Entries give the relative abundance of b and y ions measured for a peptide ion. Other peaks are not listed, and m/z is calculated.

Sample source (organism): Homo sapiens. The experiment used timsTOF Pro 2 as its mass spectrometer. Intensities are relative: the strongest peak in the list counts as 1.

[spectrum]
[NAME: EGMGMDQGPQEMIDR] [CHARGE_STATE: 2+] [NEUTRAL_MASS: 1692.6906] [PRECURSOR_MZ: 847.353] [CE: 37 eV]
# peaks
290.1459 / 0.611 "y2"
403.2299 / 1.000 "y3"
534.2704 / 0.444 "y4"
663.3130 / 0.122 "y5"
749.2593 / 0.855 "b7"
806.2808 / 0.722 "b8"
888.4244 / 0.267 "y7"
945.4459 / 0.689 "y8"
1031.3921 / 0.278 "b10"
1073.5044 / 0.111 "y9"
1160.4347 / 0.656 "b11"
1188.5314 / 0.556 "y10"
1319.5719 / 0.244 "y11"
1404.5592 / 0.444 "b13"

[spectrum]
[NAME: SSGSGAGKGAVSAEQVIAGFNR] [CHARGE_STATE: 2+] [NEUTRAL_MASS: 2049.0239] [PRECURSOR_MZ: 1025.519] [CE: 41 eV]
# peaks
493.2518 / 0.314 "y4"
632.2998 / 0.674 "b8"
677.3729 / 1.000 "y6"
689.3213 / 0.465 "b9"
904.4999 / 0.279 "y8"
1361.7172 / 0.267 "y13"

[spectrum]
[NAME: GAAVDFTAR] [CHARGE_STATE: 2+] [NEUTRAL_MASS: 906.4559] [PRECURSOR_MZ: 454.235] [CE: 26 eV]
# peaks
200.1030 / 0.095 "b3"
299.1714 / 0.147 "b4"
347.2037 / 0.116 "y3"
414.1983 / 0.068 "b5"
494.2722 / 0.229 "y4"
609.2991 / 1.000 "y5"
708.3675 / 0.435 "y6"
779.4046 / 0.234 "y7"
850.4418 / 0.062 "y8"

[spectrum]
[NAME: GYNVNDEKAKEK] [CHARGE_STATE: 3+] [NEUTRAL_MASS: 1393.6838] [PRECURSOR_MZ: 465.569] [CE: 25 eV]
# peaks
221.0921 / 0.083 "b2"
276.1554 / 0.078 "y2"
302.1949 / 0.113 "y5(2+)"
335.1350 / 0.130 "b3"
366.7162 / 0.070 "y6(2+)"
404.2504 / 0.014 "y3"
424.2296 / 0.106 "y7(2+)"
475.2875 / 0.074 "y4"
481.2511 / 0.112 "y8(2+)"
530.7853 / 0.236 "y9(2+)"
587.8068 / 1.000 "y10(2+)"
603.3824 / 0.128 "y5"
669.3384 / 0.107 "y11(2+)"
732.4250 / 0.027 "y6"
847.4520 / 0.053 "y7"
961.4949 / 0.227 "y8"
991.4479 / 0.013 "b9"
1060.5634 / 0.066 "y9"

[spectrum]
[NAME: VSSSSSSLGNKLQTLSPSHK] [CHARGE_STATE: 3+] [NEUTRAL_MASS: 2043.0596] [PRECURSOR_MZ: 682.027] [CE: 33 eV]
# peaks
448.2038 / 0.278 "b5"
468.2565 / 0.241 "y4"
555.2885 / 0.259 "y5"
574.3013 / 0.241 "b12(2+)"
622.2679 / 0.125 "b7"
626.8541 / 0.282 "y11(2+)"
655.3647 / 0.486 "y12(2+)"
668.3726 / 0.167 "y6"
711.9068 / 0.417 "y13(2+)"
755.4229 / 0.458 "y14(2+)"
769.4203 / 0.199 "y7"
798.9388 / 0.579 "y15(2+)"
842.4548 / 0.449 "y16(2+)"
885.9709 / 0.310 "y17(2+)"
897.4789 / 0.176 "y8"
929.4869 / 1.000 "y18(2+)"
973.0029 / 0.324 "y19(2+)"
1010.5629 / 0.046 "y9"
1147.5953 / 0.176 "b12"
1275.6539 / 0.046 "b13"

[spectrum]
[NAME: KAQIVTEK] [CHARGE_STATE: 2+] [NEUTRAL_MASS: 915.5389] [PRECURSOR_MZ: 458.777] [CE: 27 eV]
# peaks
276.1554 / 0.099 "y2"
328.1979 / 0.180 "b3"
377.2031 / 0.236 "y3"
441.2820 / 0.115 "b4"
476.2715 / 0.339 "y4"
540.3504 / 0.102 "b5"
589.3555 / 0.218 "y5"
641.3981 / 0.190 "b6"
717.4141 / 0.452 "y6"
770.4407 / 0.229 "b7"
788.4512 / 1.000 "y7"

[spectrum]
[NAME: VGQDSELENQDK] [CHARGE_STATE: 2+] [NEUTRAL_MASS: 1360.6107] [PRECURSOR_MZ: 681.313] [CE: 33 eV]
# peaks
262.1397 / 0.405 "y2"
285.1557 / 0.399 "b3"
400.1827 / 0.318 "b4"
487.2147 / 0.988 "b5"
504.2412 / 0.225 "y4"
616.2573 / 0.145 "b6"
633.2839 / 0.509 "y5"
729.3414 / 0.058 "b7"
746.3679 / 0.497 "y6"
858.3840 / 0.399 "b8"
875.4105 / 0.272 "y7"
962.4425 / 1.000 "y8"
1077.4695 / 0.549 "y9"
1205.5281 / 0.312 "y10"
1215.5125 / 0.341 "b11"
1262.5496 / 0.254 "y11"

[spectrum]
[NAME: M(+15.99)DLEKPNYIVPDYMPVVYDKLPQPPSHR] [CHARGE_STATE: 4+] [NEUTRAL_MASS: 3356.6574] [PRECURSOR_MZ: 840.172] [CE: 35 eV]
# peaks
376.1537 / 0.447 "b3"
504.2288 / 0.795 "b8(2+)"
560.7708 / 0.627 "b9(2+)"
593.3154 / 0.155 "y5"
610.3050 / 0.789 "b10(2+)"
633.2913 / 0.224 "b5"
721.3740 / 0.068 "y6"
730.3440 / 0.143 "b6"
797.8765 / 0.323 "b13(2+)"
816.9465 / 0.696 "y14(2+)"
818.4268 / 0.665 "y7"
844.3869 / 0.143 "b7"
931.5108 / 0.391 "y8"
963.9984 / 0.199 "y16(2+)"
1007.4503 / 0.062 "b8"
1021.5118 / 0.348 "y17(2+)"
1059.6058 / 0.323 "y9"
1070.0382 / 1.000 "y18(2+)"
1119.5724 / 0.180 "y19(2+)"
1120.5343 / 0.335 "b9"
1176.1145 / 0.354 "y20(2+)"
1219.6028 / 0.062 "b10"

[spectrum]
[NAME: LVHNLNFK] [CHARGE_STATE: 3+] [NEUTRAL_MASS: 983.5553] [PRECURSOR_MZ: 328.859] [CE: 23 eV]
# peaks
294.1812 / 0.445 "y2"
350.2187 / 1.000 "b3"
386.7086 / 0.734 "y6(2+)"
408.2242 / 0.695 "y3"
419.7321 / 0.359 "b7(2+)"
436.2429 / 0.602 "y7(2+)"
464.2616 / 0.508 "b4"
521.3082 / 0.445 "y4"
577.3456 / 0.469 "b5"
635.3511 / 0.898 "y5"
691.3886 / 0.391 "b6"
772.4100 / 0.234 "y6"

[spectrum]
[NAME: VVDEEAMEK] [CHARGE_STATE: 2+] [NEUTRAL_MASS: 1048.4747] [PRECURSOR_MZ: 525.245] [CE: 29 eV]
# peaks
276.1554 / 0.314 "y2"
314.1711 / 0.033 "b3"
407.1959 / 0.187 "y3"
443.2137 / 0.030 "b4"
478.2330 / 0.121 "y4"
607.2756 / 0.236 "y5"
736.3182 / 0.332 "y6"
851.3452 / 1.000 "y7"
950.4135 / 0.332 "y8"

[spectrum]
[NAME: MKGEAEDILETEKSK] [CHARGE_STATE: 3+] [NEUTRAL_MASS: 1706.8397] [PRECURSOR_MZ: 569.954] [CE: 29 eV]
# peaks
417.7320 / 0.690 "y7(2+)"
491.2824 / 0.432 "y4"
531.7875 / 0.576 "y9(2+)"
592.3301 / 0.532 "y5"
596.3088 / 0.532 "y10(2+)"
631.8273 / 0.619 "y11(2+)"
646.2865 / 0.561 "b6"
696.3486 / 0.604 "y12(2+)"
721.3727 / 0.396 "y6"
724.8594 / 0.979 "y13(2+)"
737.8583 / 0.453 "b13(2+)"
761.3134 / 1.000 "b7"
788.9069 / 0.425 "y14(2+)"
834.4567 / 0.410 "y7"
874.3975 / 0.928 "b8"
987.4816 / 0.403 "b9"
1062.5677 / 0.194 "y9"
1116.5242 / 0.201 "b10"